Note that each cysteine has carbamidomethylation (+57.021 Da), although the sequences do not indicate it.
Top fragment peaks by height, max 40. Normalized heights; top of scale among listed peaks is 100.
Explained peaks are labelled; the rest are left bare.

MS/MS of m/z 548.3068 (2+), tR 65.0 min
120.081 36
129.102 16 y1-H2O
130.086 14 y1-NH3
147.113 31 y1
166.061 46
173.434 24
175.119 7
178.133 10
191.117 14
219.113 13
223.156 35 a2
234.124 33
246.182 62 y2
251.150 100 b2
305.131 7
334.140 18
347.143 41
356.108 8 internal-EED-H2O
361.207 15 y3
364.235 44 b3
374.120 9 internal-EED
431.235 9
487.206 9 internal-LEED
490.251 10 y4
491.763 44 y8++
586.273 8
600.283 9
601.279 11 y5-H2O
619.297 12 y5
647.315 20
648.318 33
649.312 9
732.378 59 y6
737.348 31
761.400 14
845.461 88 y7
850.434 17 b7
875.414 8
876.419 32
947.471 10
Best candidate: IHLLEEDVK
Confidence: 99%
Modified residues: none
Calculated mass: 1094.5972 Da
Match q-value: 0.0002
Source protein: CDK5 regulatory subunit-associated protein 2 (Cdk5rap2, Q8K389)
Order taken from the database: none

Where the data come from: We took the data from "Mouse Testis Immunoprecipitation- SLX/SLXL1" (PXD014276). The sample comes from Mus musculus. Digestion enzyme: trypsin. Fragmentation method: HCD.